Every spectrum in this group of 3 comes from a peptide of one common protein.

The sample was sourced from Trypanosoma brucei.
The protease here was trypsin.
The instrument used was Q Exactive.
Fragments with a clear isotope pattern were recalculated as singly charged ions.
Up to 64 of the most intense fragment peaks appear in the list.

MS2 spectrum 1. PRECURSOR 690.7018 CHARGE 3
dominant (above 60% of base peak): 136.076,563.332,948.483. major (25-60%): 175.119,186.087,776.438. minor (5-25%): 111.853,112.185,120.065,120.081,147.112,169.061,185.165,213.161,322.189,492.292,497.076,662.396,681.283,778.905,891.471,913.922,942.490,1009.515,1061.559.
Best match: VLC(cam)NFLYVLGDNVAFVAR
P(correct): 0.99
Lower-ranked matches: n/a
Identified fragments: immonium F at 120.081 | immonium Y at 136.076 | y1 at 175.119 | a2 at 185.165 | b2 at 213.161 | y4 at 492.292 | y5 at 563.332 | y6 at 662.396 | y7 at 776.438 | y8 at 891.471 | y9 at 948.483 | b8 at 1009.515 | y10 at 1061.559

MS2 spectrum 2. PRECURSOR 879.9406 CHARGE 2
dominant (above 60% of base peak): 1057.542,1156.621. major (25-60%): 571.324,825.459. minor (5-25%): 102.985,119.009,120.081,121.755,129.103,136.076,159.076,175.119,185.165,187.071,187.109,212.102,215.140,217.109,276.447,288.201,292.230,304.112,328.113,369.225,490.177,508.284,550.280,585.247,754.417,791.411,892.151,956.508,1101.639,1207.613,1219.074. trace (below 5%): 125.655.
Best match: DASDTLVTMAFVGYLR
P(correct): 0.99
Lower-ranked matches: n/a
Identified fragments: immonium F at 120.081 | immonium Y at 136.076 | a2 at 159.076 | y1 at 175.119 | b2 at 187.071 | internal-TL at 215.140 | y2 at 288.201 | internal-SDT at 304.112 | b5 at 490.177 | y4 at 508.284 | b6-H2O at 585.247 | y6 at 754.417 | y7 at 825.459 | y8 at 956.508 | y9 at 1057.542 | y10 at 1156.621

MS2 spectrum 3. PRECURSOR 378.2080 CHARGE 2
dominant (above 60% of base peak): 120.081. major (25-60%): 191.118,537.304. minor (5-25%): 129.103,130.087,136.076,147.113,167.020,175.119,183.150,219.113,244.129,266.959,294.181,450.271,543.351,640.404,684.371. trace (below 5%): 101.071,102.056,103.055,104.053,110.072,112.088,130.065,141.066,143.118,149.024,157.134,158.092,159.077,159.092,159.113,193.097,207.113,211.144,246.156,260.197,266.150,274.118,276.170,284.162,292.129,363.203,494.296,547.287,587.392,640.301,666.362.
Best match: AFSGVFK
P(correct): 0.99
Lower-ranked matches: n/a
Identified fragments: immonium F at 120.081 | y1-H2O at 129.103 | y1-NH3 at 130.087 | y1 at 147.113 | a2 at 191.118 | b2 at 219.113 | internal-SGV at 244.129 | internal-FSG-H2O at 274.118 | y2-H2O at 276.170 | internal-FSG at 292.129 | y2 at 294.181 | y4 at 450.271 | y5 at 537.304 | y6-H2O at 666.362 | y6 at 684.371

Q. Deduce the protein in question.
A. Glycosomal membrane protein, putative (Tb11.01.3370, Q383C6).

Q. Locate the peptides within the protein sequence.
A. AFSGVFK (23-29), VLCNFLYVLGDNVAFVAR (94-111), DASDTLVTMAFVGYLR (173-188).

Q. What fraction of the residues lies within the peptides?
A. Sequence coverage is 19% (41 of 218 residues).